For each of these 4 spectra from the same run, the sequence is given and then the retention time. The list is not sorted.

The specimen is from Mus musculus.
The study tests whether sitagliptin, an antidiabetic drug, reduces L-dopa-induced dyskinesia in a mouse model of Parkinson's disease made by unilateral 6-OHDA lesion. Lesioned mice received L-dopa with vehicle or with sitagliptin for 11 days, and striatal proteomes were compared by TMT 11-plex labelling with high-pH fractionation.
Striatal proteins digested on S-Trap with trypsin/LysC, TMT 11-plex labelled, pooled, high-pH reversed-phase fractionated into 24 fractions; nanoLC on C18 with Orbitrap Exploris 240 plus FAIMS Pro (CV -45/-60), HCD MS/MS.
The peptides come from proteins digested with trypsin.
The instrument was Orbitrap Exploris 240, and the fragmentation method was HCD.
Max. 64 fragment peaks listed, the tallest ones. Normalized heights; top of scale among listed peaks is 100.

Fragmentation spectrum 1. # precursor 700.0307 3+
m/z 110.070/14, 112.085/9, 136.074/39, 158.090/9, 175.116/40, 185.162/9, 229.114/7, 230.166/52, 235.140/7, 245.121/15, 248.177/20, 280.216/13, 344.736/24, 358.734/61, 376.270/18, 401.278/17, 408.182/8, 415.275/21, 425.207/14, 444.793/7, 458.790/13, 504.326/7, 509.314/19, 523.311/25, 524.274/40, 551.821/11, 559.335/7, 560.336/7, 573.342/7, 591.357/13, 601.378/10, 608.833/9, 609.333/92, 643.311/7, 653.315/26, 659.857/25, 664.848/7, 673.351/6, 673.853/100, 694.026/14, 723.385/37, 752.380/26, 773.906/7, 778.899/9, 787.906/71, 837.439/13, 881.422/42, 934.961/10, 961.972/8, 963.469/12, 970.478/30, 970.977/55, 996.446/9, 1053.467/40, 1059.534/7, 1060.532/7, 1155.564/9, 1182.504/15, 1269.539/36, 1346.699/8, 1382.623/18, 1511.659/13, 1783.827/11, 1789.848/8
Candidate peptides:
1) (tmt)-K(tmt)EISEGDEVEVYSR - 0.99
Fragment ions: Imm-R-NH3 = 112.085 | Imm-Y = 136.074 | y1-NH3 = 158.090 | y1 = 175.116 | internal EV = 229.114 | intact tag = 230.166 | y2-NH3 = 245.121 | b2^2 = 358.734 | y3-NH3 = 408.182 | b3^2 = 415.275 | y3 = 425.207 | b4^2 = 458.790 | b5^2 = 523.311 | y4 = 524.274 | b6^2 = 551.821 | b7^2 = 609.333 | y5 = 653.315 | b8-H2O^2 = 664.848 | b8^2 = 673.853 | precursor-H2O^3 = 694.026 | b9^2 = 723.385 | y6 = 752.380 | b10-H2O^2 = 778.899 | b10^2 = 787.906 | b11^2 = 837.439 | y7 = 881.422 | y8 = 996.446 | y9 = 1053.467 | y10 = 1182.504 | y11 = 1269.539 | b8 = 1346.699 | y12 = 1382.623 | y13 = 1511.659
Elution time: 44.5 minutes

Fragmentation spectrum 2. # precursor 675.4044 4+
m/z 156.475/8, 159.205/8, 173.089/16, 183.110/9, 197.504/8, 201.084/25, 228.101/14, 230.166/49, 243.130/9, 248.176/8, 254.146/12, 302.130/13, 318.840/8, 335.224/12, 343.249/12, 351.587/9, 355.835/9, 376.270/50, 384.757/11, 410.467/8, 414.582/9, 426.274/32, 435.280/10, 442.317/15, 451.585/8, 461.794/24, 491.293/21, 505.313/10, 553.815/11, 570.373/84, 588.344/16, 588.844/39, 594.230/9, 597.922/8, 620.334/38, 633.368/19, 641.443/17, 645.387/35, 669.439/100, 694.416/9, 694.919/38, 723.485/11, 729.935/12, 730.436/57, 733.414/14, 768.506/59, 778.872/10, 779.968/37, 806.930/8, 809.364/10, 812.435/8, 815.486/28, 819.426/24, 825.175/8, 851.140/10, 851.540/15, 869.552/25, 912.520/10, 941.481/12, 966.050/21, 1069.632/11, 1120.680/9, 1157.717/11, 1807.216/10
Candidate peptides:
1) (tmt)-IVQVVTAEAVAVLK(tmt)GEQEK(tmt) - 0.99
Fragment ions: internal TA = 173.089 | internal AE = 201.084 | intact tag = 230.166 | internal TAE = 302.130 | b1 = 343.249 | y1 = 376.270 | b2 = 442.317 | y2 = 505.313 | b3 = 570.373 | y6^2 = 588.844 | y3 = 633.368 | a4 = 641.443 | y7^2 = 645.387 | b4 = 669.439 | y8^2 = 694.919 | y9^2 = 730.436 | b5 = 768.506 | y10^2 = 779.968 | y11^2 = 815.486 | y5 = 819.426 | b6-H2O = 851.540 | b6 = 869.552 | y14^2 = 966.050 | b8 = 1069.632
Elution time: 115.0 minutes

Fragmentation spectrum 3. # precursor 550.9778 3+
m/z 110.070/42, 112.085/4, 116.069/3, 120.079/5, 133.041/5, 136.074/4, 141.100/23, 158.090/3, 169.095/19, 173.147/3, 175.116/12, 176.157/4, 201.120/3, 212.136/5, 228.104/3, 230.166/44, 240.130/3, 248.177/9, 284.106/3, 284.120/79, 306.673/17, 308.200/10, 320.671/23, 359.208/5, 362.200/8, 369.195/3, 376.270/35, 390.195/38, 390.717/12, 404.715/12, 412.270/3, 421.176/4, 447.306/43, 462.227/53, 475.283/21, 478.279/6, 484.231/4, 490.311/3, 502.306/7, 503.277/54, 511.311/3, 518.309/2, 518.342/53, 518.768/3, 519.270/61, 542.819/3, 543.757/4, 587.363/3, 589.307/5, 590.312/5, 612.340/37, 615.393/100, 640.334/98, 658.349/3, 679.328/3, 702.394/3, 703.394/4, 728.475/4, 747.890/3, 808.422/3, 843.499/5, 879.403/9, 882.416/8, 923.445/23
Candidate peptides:
1) (tmt)-C(cam)IHPADIPAAK(tmt) - 0.99
Fragment ions: Imm-H = 110.070 | Imm-C(cam) = 133.041 | internal PA-CO = 141.100 | internal PA = 169.095 | intact tag = 230.166 | internal PAA = 240.130 | internal PAD = 284.120 | y4^2 = 308.200 | b3^2 = 320.671 | a1 = 362.200 | b4^2 = 369.195 | y1 = 376.270 | b1 = 390.195 | b5^2 = 404.715 | internal HPAD = 421.176 | y2 = 447.306 | b6^2 = 462.227 | a2 = 475.283 | b2 = 503.277 | y3 = 518.342 | b7^2 = 518.768 | a3 = 612.340 | y4 = 615.393 | b3 = 640.334 | y5 = 728.475 | b5 = 808.422 | y6 = 843.499 | b6 = 923.445
Elution time: 43.4 minutes

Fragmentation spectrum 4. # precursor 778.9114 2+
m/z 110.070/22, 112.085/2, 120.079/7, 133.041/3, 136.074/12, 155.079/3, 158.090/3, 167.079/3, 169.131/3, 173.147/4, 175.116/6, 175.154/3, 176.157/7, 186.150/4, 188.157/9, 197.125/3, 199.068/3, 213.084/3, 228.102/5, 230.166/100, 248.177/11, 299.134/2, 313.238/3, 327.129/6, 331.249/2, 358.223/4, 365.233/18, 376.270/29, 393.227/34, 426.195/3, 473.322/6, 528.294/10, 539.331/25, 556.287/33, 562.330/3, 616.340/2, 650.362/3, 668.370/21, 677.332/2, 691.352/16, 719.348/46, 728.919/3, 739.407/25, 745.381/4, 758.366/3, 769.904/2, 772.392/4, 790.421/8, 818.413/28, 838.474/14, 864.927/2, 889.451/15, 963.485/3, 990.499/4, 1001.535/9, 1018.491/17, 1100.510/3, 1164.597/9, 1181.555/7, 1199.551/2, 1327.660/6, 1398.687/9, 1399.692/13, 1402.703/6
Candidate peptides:
1) (tmt)-YYYVAEYK(tmt) - 0.99
Fragment ions: Imm-Y = 136.074 | intact tag = 230.166 | internal YY-CO = 299.134 | internal YY = 327.129 | a1 = 365.233 | y1 = 376.270 | b1 = 393.227 | internal YYV = 426.195 | a2 = 528.294 | y2 = 539.331 | b2 = 556.287 | y3-H2O = 650.362 | y3 = 668.370 | a3 = 691.352 | b3 = 719.348 | y4 = 739.407 | precursor-H2O^2 = 769.904 | a4 = 790.421 | b4 = 818.413 | y5 = 838.474 | b5 = 889.451 | a6 = 990.499 | y6 = 1001.535 | b6 = 1018.491 | y7 = 1164.597 | b7 = 1181.555
Elution time: 62.8 minutes